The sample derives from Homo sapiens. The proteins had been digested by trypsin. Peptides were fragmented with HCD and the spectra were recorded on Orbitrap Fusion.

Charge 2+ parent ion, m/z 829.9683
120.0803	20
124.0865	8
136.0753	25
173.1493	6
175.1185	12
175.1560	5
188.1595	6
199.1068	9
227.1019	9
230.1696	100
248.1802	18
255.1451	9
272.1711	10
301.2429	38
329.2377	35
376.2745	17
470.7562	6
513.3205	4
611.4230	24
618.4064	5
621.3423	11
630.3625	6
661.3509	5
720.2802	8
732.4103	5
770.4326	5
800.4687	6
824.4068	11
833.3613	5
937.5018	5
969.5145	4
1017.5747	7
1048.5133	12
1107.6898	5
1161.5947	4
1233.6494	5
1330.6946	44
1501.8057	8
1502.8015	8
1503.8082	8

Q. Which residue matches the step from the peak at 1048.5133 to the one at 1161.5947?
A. The difference is 113.0814, which corresponds to leucine or isoleucine (L/I), residue mass 113.0841.

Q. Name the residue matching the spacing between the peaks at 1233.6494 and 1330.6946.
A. Gap 97.0452: proline (P), residue mass 97.0528.

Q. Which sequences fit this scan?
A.
- (tmt)-VPSEGAYDIILPR (confidence 0.99)

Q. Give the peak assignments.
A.
m/z 230.1696: tag ion
m/z 1330.6946: y12
m/z 301.2429: a1
m/z 329.2377: b1
m/z 136.0753: imm Y
m/z 611.4230: y5
m/z 175.1185: y1
m/z 1048.5133: b8
m/z 272.1711: y2
m/z 255.1451: y2-NH3
m/z 1017.5747: y9
m/z 1233.6494: y11
m/z 1161.5947: b9
m/z 513.3205: b3

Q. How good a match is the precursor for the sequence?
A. The calculated m/z is 829.9694, so the error is -1.3 ppm.

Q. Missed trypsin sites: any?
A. Missed sites: 0.